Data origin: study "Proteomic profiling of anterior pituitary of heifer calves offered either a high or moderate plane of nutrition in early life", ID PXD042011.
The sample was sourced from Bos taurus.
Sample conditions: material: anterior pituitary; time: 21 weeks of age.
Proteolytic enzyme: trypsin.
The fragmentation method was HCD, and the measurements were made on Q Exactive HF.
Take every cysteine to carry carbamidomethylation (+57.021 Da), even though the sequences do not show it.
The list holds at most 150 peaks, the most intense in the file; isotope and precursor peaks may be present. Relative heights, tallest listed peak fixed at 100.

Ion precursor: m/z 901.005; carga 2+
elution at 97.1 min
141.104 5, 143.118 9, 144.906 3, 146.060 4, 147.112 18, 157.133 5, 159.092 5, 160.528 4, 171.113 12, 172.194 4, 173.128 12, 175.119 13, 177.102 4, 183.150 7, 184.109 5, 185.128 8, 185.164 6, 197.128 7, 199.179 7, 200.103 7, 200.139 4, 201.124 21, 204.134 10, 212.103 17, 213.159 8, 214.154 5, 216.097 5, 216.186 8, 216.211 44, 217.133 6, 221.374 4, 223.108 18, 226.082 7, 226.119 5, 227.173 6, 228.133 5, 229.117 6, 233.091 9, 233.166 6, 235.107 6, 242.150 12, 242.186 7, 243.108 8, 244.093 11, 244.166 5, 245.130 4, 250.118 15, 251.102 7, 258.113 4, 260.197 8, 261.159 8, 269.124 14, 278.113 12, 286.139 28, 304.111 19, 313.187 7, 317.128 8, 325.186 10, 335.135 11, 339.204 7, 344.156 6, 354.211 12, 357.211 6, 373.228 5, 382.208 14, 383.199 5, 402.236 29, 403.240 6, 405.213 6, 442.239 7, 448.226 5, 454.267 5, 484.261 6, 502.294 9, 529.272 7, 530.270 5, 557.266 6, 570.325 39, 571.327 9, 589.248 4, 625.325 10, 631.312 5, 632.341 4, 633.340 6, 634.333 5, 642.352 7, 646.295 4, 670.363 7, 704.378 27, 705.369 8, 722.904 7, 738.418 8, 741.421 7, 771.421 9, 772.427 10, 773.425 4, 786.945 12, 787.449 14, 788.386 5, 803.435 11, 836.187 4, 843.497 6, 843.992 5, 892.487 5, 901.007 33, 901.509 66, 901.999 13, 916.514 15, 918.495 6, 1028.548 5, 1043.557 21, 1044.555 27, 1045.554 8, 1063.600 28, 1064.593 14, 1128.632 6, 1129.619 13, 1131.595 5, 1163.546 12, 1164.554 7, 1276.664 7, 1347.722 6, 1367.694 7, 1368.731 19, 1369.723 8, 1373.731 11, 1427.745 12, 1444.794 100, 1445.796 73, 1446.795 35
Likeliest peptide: DLKPGNIFLVAMNQIK, confident
Elemental formula: C82H137N21O22S; Monoisotopic mass: 1799.9968 Da; Backbone bonds with an ion: 13 of 15; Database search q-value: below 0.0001; Measured neutral mass: 1799.995 Da; Residues whose order the peaks leave open: G5-N6, N13-Q14
Identified fragments:
ion	m/z
y1	147.112
a2	201.124
b2	229.117
y2-H2O	242.186
y2	260.197
internal PGN	269.124
internal AMN	317.128
b3-H2O	339.204
b3	357.211
internal PGNI	382.208
b4	454.267
y4	502.294
internal PGNIF	529.272
b6	625.325
y5	633.340
y6	704.378
y13^2	722.904
b7	738.418
b14^2	771.421
y14^2	786.945
y14^2 13C	787.449
y7	803.435
y15^2	843.497
y15^2 13C	843.992
precursor-NH3^2	892.487
precursor^2	901.007
precursor^2 13C	901.509
y8	916.514
y9	1063.600
y12	1347.722
y13-NH3	1427.745
y13	1444.794
y13 13C	1445.796
y13 13C2	1446.795